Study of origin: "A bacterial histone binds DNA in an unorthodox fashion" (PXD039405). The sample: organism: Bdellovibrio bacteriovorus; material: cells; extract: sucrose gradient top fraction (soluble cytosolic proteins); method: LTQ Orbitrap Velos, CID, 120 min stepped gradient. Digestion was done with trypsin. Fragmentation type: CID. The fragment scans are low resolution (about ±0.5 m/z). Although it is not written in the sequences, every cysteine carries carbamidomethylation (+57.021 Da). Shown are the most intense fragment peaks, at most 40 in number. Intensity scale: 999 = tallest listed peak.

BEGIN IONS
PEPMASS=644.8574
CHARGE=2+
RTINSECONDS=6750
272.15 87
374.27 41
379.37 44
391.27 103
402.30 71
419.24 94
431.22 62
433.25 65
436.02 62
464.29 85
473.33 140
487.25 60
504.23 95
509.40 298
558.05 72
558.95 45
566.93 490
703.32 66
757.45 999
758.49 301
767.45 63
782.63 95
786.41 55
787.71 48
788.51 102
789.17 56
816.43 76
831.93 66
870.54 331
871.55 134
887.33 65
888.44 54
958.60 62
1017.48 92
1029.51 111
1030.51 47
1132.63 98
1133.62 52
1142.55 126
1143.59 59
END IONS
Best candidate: GVDFIFHAAALK
Conf.: high, 99%
Alternative assignments: -
Monoisotopic mass: 1287.6976 Da
Explained intensity: 82%
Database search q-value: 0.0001
Neutral mass: 1287.700 Da
Fragment annotation: y7+ at 757.45, y10++ at 566.93, y8+ at 870.54, y7+ M+1 at 758.49, y9++ at 509.40, y5+ at 473.33, y8+ M+1 at 871.55, b11+ at 1142.55, b10+ at 1029.51, a4+ at 391.27, a7+ at 788.51, y10+ at 1132.63, a5+ at 504.23, b4+ at 419.24, y9+ at 1017.48, b3+ at 272.15, b7+ at 816.43, y4+ at 402.30, b8+ at 887.33, b9+ at 958.60, y8++ at 436.02, b11+ M+1 at 1143.59, y10+ M+1 at 1133.62, b10+ M+1 at 1030.51, y7++ at 379.37